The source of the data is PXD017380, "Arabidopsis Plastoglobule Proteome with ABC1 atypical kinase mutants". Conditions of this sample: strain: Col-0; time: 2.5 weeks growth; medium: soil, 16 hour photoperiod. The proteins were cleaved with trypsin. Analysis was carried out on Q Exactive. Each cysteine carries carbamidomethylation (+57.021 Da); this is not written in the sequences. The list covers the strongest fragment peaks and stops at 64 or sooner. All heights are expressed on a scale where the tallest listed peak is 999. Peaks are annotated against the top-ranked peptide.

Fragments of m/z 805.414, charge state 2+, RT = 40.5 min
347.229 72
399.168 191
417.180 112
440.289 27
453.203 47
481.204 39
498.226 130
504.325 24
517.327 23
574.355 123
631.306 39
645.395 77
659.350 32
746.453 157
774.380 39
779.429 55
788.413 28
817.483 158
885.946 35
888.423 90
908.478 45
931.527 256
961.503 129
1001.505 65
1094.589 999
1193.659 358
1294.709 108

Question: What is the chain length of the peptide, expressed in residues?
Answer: It contains 16 residues.

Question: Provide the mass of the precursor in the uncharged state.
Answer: Multiplying (m/z − 1.00728) by 2 gives a neutral mass of 1608.813 Da.

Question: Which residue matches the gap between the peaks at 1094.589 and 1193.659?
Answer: The step is 99.070; valine (V) has residue mass 99.068 and matches it.

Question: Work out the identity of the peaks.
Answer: 347.23 (y3), 574.36 (y6), 645.40 (y7), 746.45 (y8), 817.48 (y9), 931.53 (y10), 1094.59 (y11), 1193.66 (y12), 1294.71 (y13), 417.18 (b4), 399.17 (b4-H2O), 498.23 (b5-H2O)

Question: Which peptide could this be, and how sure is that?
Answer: SNNTVYNATAGGIISK
Posterior probability: 0.99